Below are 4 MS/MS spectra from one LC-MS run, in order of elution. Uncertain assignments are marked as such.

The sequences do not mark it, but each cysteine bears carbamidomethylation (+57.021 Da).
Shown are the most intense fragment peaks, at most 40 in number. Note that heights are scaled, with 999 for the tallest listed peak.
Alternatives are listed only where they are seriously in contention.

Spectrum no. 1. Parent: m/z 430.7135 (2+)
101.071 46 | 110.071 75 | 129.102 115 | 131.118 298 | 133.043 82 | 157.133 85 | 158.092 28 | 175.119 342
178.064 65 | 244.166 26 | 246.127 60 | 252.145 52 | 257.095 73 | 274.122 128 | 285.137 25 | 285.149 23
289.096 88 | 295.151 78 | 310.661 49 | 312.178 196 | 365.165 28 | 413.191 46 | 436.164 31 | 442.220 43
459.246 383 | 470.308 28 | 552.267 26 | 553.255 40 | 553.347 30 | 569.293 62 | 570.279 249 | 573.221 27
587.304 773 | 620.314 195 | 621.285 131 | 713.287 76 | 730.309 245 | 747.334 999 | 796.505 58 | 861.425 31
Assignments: no assignments
Possible sequences: none found
Observed mass: 859.412 Da

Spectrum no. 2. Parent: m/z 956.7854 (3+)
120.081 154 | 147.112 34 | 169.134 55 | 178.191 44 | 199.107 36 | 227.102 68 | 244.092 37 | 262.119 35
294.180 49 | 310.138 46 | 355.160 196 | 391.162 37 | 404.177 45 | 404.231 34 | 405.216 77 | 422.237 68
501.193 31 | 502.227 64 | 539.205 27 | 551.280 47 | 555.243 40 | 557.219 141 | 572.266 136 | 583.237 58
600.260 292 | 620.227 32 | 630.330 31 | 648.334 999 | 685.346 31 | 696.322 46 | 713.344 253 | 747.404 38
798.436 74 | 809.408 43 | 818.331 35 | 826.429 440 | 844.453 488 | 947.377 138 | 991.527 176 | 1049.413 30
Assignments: no assignments
Possible sequences: no confident match
Observed mass: 2867.334 Da

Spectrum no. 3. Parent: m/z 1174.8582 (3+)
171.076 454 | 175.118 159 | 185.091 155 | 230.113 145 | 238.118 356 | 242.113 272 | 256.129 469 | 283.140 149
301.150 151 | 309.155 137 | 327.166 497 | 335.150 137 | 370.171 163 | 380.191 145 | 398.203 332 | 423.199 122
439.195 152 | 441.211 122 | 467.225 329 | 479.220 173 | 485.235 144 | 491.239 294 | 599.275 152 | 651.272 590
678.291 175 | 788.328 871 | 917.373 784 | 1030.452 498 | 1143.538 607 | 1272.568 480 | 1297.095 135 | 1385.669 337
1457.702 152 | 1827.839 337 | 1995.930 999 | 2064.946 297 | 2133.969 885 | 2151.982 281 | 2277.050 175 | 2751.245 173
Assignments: no assignments
Possible sequences: no peptide assigned
Observed mass: 3521.553 Da

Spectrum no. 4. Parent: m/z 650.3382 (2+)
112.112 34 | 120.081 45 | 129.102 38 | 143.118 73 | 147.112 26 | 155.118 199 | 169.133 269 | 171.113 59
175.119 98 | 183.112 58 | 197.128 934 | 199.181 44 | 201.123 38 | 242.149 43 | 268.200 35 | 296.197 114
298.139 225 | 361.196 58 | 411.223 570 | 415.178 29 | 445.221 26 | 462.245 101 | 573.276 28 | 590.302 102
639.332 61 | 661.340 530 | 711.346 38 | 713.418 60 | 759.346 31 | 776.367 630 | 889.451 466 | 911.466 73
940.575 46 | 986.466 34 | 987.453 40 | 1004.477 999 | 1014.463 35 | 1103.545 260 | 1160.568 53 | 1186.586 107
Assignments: no assignments
Possible sequences: no confident match
Observed mass: 1298.662 Da

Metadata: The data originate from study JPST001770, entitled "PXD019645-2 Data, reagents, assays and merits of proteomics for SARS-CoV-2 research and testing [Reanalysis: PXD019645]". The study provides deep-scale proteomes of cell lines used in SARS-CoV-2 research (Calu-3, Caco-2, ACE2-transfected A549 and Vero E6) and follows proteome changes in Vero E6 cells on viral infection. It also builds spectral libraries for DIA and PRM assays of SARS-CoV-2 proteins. The enzyme used for digestion was trypsin. Tandem mass spectra were obtained on Orbitrap Fusion Lumos.